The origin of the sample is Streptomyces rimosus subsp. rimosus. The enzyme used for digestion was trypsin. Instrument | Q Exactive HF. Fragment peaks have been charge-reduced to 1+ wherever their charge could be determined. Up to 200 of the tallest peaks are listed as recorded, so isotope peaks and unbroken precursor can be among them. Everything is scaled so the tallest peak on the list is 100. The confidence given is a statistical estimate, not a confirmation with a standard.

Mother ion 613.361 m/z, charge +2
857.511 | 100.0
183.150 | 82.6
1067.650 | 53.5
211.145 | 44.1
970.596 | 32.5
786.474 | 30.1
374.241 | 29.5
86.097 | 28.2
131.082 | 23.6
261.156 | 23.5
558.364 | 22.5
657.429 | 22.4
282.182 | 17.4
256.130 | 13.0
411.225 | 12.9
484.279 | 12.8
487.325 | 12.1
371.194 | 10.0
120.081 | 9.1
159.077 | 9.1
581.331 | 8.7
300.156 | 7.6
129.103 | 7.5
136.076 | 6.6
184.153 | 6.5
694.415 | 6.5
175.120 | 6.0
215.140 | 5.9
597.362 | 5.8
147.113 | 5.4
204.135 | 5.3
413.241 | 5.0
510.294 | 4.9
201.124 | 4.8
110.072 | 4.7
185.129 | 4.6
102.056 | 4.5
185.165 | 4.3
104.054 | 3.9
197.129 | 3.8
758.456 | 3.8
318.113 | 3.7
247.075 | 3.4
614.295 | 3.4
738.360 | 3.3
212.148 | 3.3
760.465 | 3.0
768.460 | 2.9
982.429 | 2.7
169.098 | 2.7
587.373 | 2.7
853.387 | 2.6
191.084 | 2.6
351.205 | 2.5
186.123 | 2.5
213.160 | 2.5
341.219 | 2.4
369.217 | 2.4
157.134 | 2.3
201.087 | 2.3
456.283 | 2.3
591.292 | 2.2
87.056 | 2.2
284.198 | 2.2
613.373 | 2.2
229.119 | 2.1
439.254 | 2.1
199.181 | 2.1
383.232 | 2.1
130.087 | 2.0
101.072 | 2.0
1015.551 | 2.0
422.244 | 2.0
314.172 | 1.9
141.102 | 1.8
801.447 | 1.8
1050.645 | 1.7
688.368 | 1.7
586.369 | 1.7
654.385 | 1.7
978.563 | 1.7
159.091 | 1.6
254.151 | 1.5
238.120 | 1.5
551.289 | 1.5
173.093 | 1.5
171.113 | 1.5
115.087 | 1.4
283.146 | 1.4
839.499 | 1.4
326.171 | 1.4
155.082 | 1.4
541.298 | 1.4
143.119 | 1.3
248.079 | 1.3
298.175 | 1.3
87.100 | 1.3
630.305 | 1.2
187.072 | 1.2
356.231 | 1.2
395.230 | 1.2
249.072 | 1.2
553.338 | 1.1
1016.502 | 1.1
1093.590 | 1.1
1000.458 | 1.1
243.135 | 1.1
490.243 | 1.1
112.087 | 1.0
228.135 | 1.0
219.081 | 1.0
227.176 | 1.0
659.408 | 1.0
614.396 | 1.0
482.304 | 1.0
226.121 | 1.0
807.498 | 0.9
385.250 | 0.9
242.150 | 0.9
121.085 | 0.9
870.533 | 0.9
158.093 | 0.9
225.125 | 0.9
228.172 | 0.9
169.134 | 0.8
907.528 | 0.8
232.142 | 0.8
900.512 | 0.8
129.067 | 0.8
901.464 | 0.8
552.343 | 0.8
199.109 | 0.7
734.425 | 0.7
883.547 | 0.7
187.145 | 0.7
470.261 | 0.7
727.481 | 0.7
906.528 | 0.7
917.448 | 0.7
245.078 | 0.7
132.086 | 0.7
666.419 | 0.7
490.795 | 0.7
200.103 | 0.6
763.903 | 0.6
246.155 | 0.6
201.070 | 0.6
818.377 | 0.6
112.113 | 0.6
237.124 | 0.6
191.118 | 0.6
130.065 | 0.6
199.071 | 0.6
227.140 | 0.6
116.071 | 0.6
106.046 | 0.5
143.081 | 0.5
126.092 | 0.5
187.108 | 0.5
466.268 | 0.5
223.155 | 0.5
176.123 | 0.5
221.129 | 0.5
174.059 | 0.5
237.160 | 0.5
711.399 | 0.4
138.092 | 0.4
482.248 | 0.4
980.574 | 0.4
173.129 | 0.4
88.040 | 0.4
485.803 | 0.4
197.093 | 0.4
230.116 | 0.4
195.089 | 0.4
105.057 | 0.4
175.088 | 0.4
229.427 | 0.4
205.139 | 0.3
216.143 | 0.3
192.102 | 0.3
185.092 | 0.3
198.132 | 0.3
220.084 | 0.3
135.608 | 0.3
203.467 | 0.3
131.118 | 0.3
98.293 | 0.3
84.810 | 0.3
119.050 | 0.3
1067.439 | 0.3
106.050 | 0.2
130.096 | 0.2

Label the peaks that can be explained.
147.113 y1 +K, 204.135 y2 +G, 261.156 y3 +G, 374.241 y4 +L, 487.325 y5 +I, 558.364 y6 +A, 657.429 y7 +V, 786.474 y8 +E, 857.511 y9 +A, 970.596 y10 +L, 485.803 y10 2+, 1067.650 y11 +P, 159.077 b2 +SA, 256.130 b3 +P, 369.217 b4 +L, 129.103 y1-H2O, 130.087 y1-NH3, 186.123 y2-H2O, 187.108 y2-NH3, 356.231 y4-H2O, 768.460 y8-H2O, 839.499 y9-H2O, 238.120 b3-H2O, 351.205 b4-H2O, 422.244 b5-H2O, 551.289 b6-H2O, 131.082 a2, 228.135 a3, 341.219 a4, 141.102 internal-AP-CO, 143.119 internal-VA-CO, 157.134 internal-LA-CO, 169.098 internal-AP, 171.113 internal-VA, 173.093 internal-AE-CO, 183.150 internal-PL-CO, 185.129 internal-LA, 199.181 internal-IL-CO, 201.087 internal-AE, 201.124 internal-EV-CO, 211.145 internal-PL, 227.176 internal-IL, 229.119 internal-EV, 282.182 internal-APL, 284.198 internal-VAI, 300.156 internal-AEV, 314.172 internal-LAE, 371.194 internal-AEVA, 411.225 internal-PLAE, 413.241 internal-LAEV, 510.294 internal-PLAEV, 581.331 internal-PLAEVA, 86.097 immonium L/I, 102.056 immonium E, 87.100 immonium L/I 13C, 132.086 a2 13C, 184.153 internal-PL-CO 13C, 205.139 y2 13C, 212.148 internal-PL 13C

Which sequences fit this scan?
- SAPLAEVAILGGK (prob. 99%)

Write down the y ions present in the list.
y1, y2, y3, y4, y5, y6, y7, y8, y9, y10 and y11.

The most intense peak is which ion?
m/z 857.511 corresponds to y9, i.e. the last 9 residues (AEVAILGGK), charge 1+.

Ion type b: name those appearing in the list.
b2, b3 and b4.